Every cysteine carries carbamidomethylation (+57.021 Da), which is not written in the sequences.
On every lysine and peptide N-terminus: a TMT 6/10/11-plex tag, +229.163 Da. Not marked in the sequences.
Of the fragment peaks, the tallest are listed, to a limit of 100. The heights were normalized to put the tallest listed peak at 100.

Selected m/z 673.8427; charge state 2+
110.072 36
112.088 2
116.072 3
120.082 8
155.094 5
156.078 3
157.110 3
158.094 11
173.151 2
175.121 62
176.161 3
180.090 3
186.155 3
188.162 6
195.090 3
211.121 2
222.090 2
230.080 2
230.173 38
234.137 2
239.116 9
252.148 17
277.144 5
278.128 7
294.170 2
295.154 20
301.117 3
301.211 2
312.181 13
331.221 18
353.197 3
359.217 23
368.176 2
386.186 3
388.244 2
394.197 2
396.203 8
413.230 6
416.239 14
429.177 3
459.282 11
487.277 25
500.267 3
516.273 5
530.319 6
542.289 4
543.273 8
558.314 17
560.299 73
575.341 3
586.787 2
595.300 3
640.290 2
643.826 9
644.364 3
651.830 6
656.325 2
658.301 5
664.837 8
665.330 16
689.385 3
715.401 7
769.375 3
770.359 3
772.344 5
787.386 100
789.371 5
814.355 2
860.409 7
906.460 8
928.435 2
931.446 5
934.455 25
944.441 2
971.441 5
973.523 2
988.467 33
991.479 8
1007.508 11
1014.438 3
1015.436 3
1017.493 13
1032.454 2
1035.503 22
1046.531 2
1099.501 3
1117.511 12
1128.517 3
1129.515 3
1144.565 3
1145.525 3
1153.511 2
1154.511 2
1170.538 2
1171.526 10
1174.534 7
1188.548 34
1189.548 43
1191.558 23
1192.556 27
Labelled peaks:
| m/z | ion |
|---|---|
| 175.121 | y1 |
| 312.181 | y2 |
| 413.230 | y3 |
| 560.299 | y4 |
| 789.371 | y6 |
| 860.409 | y7 |
| 931.446 | y8 |
| 988.467 | y9 |
| 359.217 | b1 |
| 416.239 | b2 |
| 487.277 | b3 |
| 558.314 | b4 |
| 787.386 | b6 |
| 934.455 | b7 |
| 1035.503 | b8 |
| 586.787 | b9^2+ |
| 157.110 | y1-H2O |
| 158.094 | y1-NH3 |
| 294.170 | y2-H2O |
| 295.154 | y2-NH3 |
| 396.203 | y3-NH3 |
| 542.289 | y4-H2O |
| 543.273 | y4-NH3 |
| 658.301 | y5-NH3 |
| 772.344 | y6-NH3 |
| 386.186 | y6-H2O^2+ |
| 971.441 | y9-NH3 |
| 769.375 | b6-H2O |
| 770.359 | b6-NH3 |
| 1017.493 | b8-H2O |
| 331.221 | a1 |
| 388.244 | a2 |
| 459.282 | a3 |
| 530.319 | a4 |
| 906.460 | a7 |
| 1007.508 | a8 |
| 664.837 | p-H2O^2+ |
| 665.330 | p-NH3^2+ |
| 211.121 | internal-TH-CO |
| 230.080 | internal-ND |
| 239.116 | internal-TH |
| 301.117 | internal-AND |
| 110.072 | imm. H |
| 112.088 | imm. R-NH3 |
| 120.082 | imm. F |
| 230.173 | whole tag |
Best match: EGAANDFTHR [high]
Mods: only the fixed ones
Elemental formula: C54[13C]4H88N17[15N]O19
Monoisotopic mass: 1345.6578 Da
Precursor error: +9.7 ppm
Intensity explained: 69%
Bond coverage: 8 of 9
Protein match: Chaperone protein HtpG (htpG, Q24VT7)
Location: 372-381
Taxon: Desulfitobacterium hafniense
Residues whose order the peaks leave open: N5-D6

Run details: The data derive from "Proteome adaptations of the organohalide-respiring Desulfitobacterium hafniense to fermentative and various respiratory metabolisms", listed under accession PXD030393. This sample is of Desulfitobacterium hafniense DCB-2 origin. Protease: trypsin. The instrument was Orbitrap Fusion Lumos, and the fragmentation method was HCD.